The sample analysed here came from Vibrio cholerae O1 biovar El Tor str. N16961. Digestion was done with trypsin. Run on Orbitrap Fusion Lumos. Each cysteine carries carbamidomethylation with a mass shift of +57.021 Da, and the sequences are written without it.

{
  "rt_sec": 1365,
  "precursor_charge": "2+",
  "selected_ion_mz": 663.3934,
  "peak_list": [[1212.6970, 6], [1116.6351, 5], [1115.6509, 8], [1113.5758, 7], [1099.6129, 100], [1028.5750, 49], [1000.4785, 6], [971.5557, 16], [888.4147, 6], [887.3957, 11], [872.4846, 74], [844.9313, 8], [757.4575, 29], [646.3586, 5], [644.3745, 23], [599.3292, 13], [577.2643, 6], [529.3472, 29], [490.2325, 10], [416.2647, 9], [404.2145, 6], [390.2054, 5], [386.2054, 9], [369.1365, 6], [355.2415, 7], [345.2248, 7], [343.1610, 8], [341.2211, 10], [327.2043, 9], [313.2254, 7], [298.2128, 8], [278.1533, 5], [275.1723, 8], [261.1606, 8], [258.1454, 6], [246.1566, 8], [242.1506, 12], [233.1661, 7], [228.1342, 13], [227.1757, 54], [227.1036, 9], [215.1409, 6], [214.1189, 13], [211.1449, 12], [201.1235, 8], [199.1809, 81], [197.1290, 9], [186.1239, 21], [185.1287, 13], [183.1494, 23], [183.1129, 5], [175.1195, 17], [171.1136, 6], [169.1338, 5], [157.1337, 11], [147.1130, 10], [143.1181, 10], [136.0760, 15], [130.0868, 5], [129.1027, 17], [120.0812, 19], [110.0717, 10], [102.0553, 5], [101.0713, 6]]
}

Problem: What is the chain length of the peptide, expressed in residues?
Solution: 13 residues in total.

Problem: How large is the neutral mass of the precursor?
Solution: Neutral mass: 1324.772 Da; formula: (m/z − 1.00728) × 2.

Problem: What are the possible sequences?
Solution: {"LLAGVDLDLAVAR": 0.99}

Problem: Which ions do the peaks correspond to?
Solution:
1099.6129 y11
199.1809 a2
872.4846 y8
227.1757 b2
1028.5750 y10
529.3472 y5
757.4575 y7
644.3745 y6
175.1195 y1
971.5557 y9
228.1342 int(AGV)
185.1287 int(LA)
242.1506 int(LAG)
157.1337 int(LA-CO)
341.2211 int(LAGV)
143.1181 int(AV-CO)
416.2647 y4
246.1566 y2
298.2128 b3
343.1610 int(AGVD)
345.2248 y3
1212.6970 y12
171.1136 int(AV)

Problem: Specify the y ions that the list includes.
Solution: y1, y2, y3, y4, y5, y6, y7, y8, y9, y10, y11 and y12.

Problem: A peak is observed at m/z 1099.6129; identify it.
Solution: The peak at m/z 1099.6129 is y11: the last 11 residues (AGVDLDLAVAR), charge 1+.

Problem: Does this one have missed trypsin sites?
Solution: Zero.

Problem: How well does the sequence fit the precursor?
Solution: From the calculated m/z, 663.3930, an error of +0.6 ppm follows.